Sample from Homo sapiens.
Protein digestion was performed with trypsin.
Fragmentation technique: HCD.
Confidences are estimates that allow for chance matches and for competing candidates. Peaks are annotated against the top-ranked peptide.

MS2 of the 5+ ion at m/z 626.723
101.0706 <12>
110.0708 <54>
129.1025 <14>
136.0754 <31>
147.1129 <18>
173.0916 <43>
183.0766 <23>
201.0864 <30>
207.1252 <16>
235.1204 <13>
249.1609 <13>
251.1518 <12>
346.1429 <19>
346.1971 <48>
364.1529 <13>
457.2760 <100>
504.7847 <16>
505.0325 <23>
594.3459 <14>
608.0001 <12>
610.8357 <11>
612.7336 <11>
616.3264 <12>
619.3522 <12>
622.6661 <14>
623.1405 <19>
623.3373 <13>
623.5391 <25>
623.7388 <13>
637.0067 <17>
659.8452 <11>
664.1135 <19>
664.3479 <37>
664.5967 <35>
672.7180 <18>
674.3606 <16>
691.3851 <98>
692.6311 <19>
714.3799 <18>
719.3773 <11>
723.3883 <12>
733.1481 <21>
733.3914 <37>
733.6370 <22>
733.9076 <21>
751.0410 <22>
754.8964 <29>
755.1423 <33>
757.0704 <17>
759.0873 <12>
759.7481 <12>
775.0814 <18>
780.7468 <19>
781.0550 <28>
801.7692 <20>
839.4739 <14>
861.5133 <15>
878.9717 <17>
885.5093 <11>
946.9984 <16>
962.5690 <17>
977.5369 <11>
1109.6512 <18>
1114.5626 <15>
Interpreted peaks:
147.1129  y1
457.2760  y4
691.3851  y6
346.1971  y6++
201.0864  b2
364.1529  b3
129.1025  y1-H2O
674.3606  y6-NH3
183.0766  b2-H2O
346.1429  b3-H2O
173.0916  a2
101.0706  immonium Q
110.0708  immonium H
136.0754  immonium Y
Proposed peptides:
* (ac)-ASYIHLQGSDLRPQFHQFTAVPHPNVK 0.60
Measured neutral mass: 3128.579 Da